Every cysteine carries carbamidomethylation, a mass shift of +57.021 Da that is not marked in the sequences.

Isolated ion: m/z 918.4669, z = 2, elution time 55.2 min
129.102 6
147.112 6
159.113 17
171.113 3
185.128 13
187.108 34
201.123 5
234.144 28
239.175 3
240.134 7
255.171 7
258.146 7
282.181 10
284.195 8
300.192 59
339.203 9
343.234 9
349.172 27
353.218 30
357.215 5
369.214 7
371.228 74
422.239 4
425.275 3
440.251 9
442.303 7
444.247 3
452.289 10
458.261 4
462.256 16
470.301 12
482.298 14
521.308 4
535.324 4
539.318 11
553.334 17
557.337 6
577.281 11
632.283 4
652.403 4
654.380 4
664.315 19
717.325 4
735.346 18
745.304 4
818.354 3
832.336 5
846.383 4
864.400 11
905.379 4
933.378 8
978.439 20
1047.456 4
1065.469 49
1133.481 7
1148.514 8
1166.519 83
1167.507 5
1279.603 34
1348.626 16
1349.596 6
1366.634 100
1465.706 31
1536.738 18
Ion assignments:
- y1 +K, 147.112
- y2 +S, 234.144
- y3 +N(deam), 349.172
- y4 +L, 462.256
- y5 +D, 577.281
- y6 +S, 664.315
- y7 +A, 735.346
- y8 +E, 864.400
- y9 +N, 978.439
- y10 +S, 1065.469
- y11 +T, 1166.519
- y12 +L, 1279.603
- y13 +S, 1366.634
- y14 +V, 1465.706
- y15 +A, 1536.738
- b2 +SV, 187.108
- b3 +I, 300.192
- b4 +A, 371.228
- b5 +V, 470.301
- y1-18, 129.102
- y4-18, 444.247
- y8-18, 846.383
- y10-18, 1047.456
- y11-18, 1148.514
- y13-18, 1348.626
- y13-17, 1349.596
- b3-18, 282.181
- b4-18, 353.218
- b5-18, 452.289
- b6-18, 539.318
- b7-18, 652.403
- a2, 159.113
- a4, 343.234
- a5, 442.303
- internal AV, 171.113
- internal IA, 185.128
- internal SL, 201.123
- internal AVS-18, 240.134
- internal AVS, 258.146
- internal VIA, 284.195
Match: SVIAVSLTSNEASDLN(deam)SK, firm, 99%
Mods: deamidation on N16
Intensity explained: 85%
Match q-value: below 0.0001
From protein: H/ACA ribonucleoprotein complex subunit 2 (SMACR_04021, A0A8S8ZRG9)
Residues: 98-115
Precursor neutral mass: 1834.919 Da

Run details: Organism(s): Sordaria macrospora. The sample: strain: R19027 (wild type); genotype: wild type; genome: PRJNA391581; material: mycelium; time: 7 days; medium: BMM liquid medium; method: trypsin digestion, pH 8. The proteins had been digested by trypsin.